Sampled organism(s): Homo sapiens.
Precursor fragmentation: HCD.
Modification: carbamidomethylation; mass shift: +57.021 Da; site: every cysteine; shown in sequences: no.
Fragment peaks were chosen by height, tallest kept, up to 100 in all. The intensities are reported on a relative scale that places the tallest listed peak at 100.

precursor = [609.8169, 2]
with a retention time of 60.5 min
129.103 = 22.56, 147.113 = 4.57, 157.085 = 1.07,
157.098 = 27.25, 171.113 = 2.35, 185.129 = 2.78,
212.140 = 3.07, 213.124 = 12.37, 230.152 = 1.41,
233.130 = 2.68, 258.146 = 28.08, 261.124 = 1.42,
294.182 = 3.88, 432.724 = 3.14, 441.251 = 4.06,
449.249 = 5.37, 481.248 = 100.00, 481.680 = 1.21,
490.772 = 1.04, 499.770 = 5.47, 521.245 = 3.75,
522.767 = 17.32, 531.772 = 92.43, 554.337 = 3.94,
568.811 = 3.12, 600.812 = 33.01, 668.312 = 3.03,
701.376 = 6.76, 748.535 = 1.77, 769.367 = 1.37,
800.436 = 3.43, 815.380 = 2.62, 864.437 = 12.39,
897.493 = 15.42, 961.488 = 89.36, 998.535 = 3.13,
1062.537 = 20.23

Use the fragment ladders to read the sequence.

The precursor ion (m/z 609.8169, charge 2+) has a neutral mass of 1217.619 Da.

For the y series, read from the C-terminus and start from water plus a proton (19.018):
y1 147.113: +128.095 = K
y2 294.182: +147.069 = F
y3 441.251: +147.069 = F
y4 554.337: +113.086 = L/I
y5 701.376: +147.039 = M(+15.99)
y6 864.437: +163.061 = Y
y7 961.488: +97.051 = P
y8 1062.537: +101.049 = T
MH+ exceeds the last y ion by 156.09, corresponding to a gap, perhaps R, or G + V

b ions read from the N-terminal end; the starting point is a proton (1.007):
b ion 157.098: +156.091 = a gap, perhaps R, or G + V
b ion 258.146: +101.048 = T

Combined: <156.091>TPYM[Oxidation]LFFK. These steps give only the mass of each gap. I and L are not distinguished.

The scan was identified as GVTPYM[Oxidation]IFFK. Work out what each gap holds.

156.091 = GV (calculated 156.090)
Peptide mass: 1217.615 Da (calculated).

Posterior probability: 99%
Identified fragments: 129.103 a2, 147.113 y1, 157.098 b2, 230.152 a3, 233.130 internal-PY-CO, 258.146 b3, 261.124 internal-PY, 294.182 y2, 432.724 y6++, 441.251 y3, 449.249 y7-CH4SO++, 481.248 y7++, 499.770 y8-CH4SO++, 521.245 internal-PYM[Oxidation]I, 522.767 y8-H2O++, 531.772 y8++, 554.337 y4, 600.812 precursor-H2O++, 668.312 internal-PYM[Oxidation]IF, 701.376 y5, 800.436 y6-CH4SO, 815.380 internal-PYM[Oxidation]IFF, 864.437 y6, 897.493 y7-CH4SO, 961.488 y7, 998.535 y8-CH4SO, 1062.537 y8